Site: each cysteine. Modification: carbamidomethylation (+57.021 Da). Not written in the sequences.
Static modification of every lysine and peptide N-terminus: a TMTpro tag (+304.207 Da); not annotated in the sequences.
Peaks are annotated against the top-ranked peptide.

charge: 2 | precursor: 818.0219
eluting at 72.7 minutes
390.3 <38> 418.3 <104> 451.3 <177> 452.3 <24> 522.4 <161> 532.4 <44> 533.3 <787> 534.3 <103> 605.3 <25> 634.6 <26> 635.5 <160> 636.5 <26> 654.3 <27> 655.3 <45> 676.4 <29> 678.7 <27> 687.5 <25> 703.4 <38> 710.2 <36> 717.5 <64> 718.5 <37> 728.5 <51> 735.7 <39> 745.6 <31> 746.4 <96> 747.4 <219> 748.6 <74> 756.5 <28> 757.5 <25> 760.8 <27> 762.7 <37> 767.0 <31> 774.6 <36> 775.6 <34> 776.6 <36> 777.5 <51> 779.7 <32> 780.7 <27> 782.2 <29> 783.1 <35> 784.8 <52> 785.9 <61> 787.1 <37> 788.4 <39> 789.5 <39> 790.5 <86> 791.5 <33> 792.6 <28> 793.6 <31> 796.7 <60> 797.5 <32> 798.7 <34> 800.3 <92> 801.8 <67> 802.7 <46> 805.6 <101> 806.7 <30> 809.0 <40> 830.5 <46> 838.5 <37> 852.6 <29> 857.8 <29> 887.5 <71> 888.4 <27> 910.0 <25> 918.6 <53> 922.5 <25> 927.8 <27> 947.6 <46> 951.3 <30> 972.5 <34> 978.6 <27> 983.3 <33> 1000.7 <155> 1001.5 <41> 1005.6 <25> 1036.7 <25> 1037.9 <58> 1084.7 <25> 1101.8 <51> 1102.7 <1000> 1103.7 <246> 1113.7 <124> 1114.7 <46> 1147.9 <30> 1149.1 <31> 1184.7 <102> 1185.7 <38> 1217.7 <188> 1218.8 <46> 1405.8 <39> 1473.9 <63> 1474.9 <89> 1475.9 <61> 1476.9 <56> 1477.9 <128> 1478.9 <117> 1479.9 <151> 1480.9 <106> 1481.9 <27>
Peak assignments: 451.3 y1, 522.4 y2, 635.5 y3, 748.6 y4, 805.6 y5, 918.6 y6, 1005.6 y7, 1102.7 y8, 1217.7 y9, 418.3 b1, 533.3 b2, 717.5 b4, 830.5 b5, 887.5 b6, 1000.7 b7, 1113.7 b8, 1184.7 b9, 1084.7 y8-H2O, 390.3 a1, 452.3 y1 13C, 534.3 b2 13C, 636.5 y3 13C, 718.5 b4 13C, 806.7 y5 13C, 888.4 b6 13C, 1001.5 b7 13C, 1103.7 y8 13C, 1114.7 b8 13C, 1185.7 b9 13C, 1218.8 y9 13C
Candidates, best first:
1) IDPSLGIIAK, probability 0.99
Modified residues: only the fixed ones
Monoisotopic mass: 1634.0264 Da
Precursor mass error: +1.7 ppm
Intensity explained: 55%
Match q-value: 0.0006
From protein: Carnitine O-palmitoyltransferase 1, liver isoform (CPT1A, P50416)
Neutral mass: 1634.029 Da
Residues the ladder does not order: none

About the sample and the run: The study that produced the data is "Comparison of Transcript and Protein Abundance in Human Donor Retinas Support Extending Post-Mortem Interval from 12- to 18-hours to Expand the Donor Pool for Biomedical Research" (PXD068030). The analysed material came from Homo sapiens. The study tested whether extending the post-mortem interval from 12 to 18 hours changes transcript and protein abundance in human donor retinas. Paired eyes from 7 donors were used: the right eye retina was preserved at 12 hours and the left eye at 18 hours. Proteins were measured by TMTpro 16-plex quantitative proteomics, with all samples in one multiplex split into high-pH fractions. Sample conditions: material: retina (macular punch inferior to fovea); mixed in multiplex: post-mortem interval 12 h and 18 h, 7 donors; fraction: high pH fraction 32% acetonitrile. The proteins underwent trypsin digestion. Mass spectrometer: Orbitrap Eclipse. Fragmentation method: CID. Low-resolution MS/MS; allow 0.5 m/z on fragment masses.